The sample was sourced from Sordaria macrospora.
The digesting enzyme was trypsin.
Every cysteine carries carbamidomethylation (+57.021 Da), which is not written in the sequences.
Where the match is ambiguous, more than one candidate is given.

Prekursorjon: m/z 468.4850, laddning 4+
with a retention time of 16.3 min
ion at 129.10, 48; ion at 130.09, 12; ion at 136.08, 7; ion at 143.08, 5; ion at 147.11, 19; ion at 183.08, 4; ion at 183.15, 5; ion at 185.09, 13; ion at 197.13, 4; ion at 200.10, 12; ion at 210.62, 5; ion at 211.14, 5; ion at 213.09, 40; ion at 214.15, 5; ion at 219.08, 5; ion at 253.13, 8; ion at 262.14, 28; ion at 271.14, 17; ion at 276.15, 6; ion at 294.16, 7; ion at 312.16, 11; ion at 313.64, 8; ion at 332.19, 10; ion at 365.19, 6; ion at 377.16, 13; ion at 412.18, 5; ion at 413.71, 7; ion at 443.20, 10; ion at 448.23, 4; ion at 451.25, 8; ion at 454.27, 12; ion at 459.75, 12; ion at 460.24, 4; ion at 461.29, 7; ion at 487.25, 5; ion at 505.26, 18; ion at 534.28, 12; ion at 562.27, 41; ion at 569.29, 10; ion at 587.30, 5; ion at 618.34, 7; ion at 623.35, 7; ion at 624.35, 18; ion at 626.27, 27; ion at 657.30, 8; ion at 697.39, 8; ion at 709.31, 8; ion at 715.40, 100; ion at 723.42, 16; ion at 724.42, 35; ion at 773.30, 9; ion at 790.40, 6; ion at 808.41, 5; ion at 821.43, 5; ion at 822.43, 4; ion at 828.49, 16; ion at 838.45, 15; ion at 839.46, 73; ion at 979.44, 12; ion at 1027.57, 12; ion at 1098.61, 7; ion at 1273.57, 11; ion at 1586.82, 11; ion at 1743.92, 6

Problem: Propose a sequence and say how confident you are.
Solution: {"GVHAM[Oxidation]GGM[Oxidation]AAQIPIKDDK": "very strong, 99%"}

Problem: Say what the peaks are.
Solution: 129.10 is a2 | 130.09 is y1-NH3 | 143.08 is internal AA | 147.11 is y1 | 183.15 is internal IP-CO | 200.10 is internal AQ | 211.14 is internal IP | 219.08 is internal AM[Oxidation] | 253.13 is y4++ | 262.14 is y2 | 271.14 is internal AAQ | 276.15 is b3-H2O | 294.16 is b3 | 313.64 is b7++ | 365.19 is b4 | 377.16 is y3 | 448.23 is b5-CH4SO | 454.27 is internal PIKD | 487.25 is y4-H2O | 505.26 is y4 | 562.27 is b7-CH4SO | 569.29 is internal PIKDD | 618.34 is y5 | 626.27 is b7 | 697.39 is y6-H2O | 709.31 is b8-CH4SO | 715.40 is y6 | 773.30 is b8 | 828.49 is y7 | 979.44 is b11-CH4SO | 1027.57 is y9 | 1098.61 is y10

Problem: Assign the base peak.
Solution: You are looking at y6 at m/z 715.40, which corresponds to the last 6 residues (PIKDDK), charge 1+.

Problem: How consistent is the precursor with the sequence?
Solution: The error is +1.7 ppm, given a calculated m/z of 468.4842.

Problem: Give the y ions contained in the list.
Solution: y1, y2, y3, y4, y5, y6, y7, y9 and y10.

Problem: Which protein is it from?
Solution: Malate synthase (SMACR_05223, A0A8S8ZTF3), residues 325 to 342.